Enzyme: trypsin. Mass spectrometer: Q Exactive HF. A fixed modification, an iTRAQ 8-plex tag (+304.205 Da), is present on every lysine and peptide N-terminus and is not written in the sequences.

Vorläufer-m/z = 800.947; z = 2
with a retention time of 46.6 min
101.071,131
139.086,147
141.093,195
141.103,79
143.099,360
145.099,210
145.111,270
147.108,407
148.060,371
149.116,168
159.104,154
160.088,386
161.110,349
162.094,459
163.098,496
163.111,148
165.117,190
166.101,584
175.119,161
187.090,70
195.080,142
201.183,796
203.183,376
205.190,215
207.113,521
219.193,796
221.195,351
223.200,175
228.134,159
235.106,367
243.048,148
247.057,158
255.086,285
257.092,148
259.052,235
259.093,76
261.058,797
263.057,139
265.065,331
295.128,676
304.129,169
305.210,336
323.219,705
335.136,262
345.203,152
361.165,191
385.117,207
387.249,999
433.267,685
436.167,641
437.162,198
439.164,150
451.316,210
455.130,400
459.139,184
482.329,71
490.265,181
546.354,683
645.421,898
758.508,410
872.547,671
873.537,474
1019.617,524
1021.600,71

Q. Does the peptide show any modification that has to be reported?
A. Nope.

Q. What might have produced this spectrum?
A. QIVLNFLSSFE
Confidence in the match: 99%
Other possibilities: none

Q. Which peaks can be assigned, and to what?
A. imm Q (101.07), y1 (148.06), y2 (295.13), whole tag (305.21), b1 (433.27), b2 (546.35), b3 (645.42), b4 (758.51), b5 (872.55), b6 (1019.62)

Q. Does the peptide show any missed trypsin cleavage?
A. The peptide contains none.

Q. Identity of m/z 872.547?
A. Assignment for m/z 872.547: b5, i.e. the first 5 residues (QIVLN), charge 1+.

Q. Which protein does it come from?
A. ATP synthase subunit alpha (A0A3Q1F601), residues 542 to 552 (other genes whose proteins hold it: 1).